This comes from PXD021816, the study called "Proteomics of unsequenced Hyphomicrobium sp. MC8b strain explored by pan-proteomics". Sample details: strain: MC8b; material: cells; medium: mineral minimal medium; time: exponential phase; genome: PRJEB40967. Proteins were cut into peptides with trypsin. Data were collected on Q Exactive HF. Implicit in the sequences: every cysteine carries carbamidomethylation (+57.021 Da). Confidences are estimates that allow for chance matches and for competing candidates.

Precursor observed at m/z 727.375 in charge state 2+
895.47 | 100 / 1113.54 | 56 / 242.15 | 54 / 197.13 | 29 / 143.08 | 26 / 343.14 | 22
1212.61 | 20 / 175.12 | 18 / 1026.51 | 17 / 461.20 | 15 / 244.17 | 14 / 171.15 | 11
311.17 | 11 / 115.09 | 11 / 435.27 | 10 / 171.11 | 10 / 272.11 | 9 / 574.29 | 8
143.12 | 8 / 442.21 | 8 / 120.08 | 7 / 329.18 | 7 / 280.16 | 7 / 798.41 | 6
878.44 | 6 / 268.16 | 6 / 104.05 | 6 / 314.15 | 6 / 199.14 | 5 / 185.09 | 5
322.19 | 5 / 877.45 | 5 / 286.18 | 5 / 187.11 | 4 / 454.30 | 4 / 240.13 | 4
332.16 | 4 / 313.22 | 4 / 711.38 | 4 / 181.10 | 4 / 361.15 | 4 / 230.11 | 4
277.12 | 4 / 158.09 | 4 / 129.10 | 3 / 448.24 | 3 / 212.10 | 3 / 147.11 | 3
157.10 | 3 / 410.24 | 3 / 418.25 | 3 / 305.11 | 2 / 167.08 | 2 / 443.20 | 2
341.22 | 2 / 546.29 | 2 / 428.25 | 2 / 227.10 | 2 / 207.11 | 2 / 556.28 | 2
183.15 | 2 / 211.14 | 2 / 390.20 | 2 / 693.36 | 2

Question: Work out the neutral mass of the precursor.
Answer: 1452.735 Da; that is (m/z − 1.00728) times 2.

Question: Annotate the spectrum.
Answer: y1 at 175.12 | y2 at 322.19 | y3 at 435.27 | y5 at 711.38 | y6 at 798.41 | y7 at 895.47 | y8 at 1026.51 | y9 at 1113.54 | y10 at 1212.61 | b2 at 143.08 | b3 at 242.15 | b4 at 341.22 | b5 at 428.25 | y1-NH3 at 158.09 | y3-NH3 at 418.25 | y7-H2O at 877.45 | y7-NH3 at 878.44 | b5-H2O at 410.24 | a2 at 115.09 | a4 at 313.22 | int AV-CO at 143.12 | int PS-CO at 157.10 | int PS-H2O at 167.08 | int AV at 171.11 | int VV-CO at 171.15 | int PS at 185.09 | int VS at 187.11 | int VV at 199.14 | int VVS-H2O at 268.16 | int FE at 277.12 | int VVS at 286.18 | int PSF-H2O at 314.15 | int PSF at 332.16 | int FEL at 390.20 | int PSFE at 461.20 | int PSFEL at 574.29 | immonium M at 104.05 | immonium F at 120.08

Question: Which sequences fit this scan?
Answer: {"AAVVSMPSFELFR": "90%"}

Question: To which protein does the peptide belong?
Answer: Transketolase (SAMN04488557_3742, A0A1I7NVC2, Hyphomicrobium facile), residues 582 to 594; it is shared, with other genes numbering 1.

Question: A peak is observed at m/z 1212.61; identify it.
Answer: The peak at m/z 1212.61 is assigned to y10, which represents the last 10 residues (VSMPSFELFR), charge 1+.

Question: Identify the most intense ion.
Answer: You are looking at y7 at m/z 895.47, which corresponds to the last 7 residues (PSFELFR), charge 1+.

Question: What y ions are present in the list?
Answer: y1, y2, y3, y5, y6, y7, y8, y9 and y10.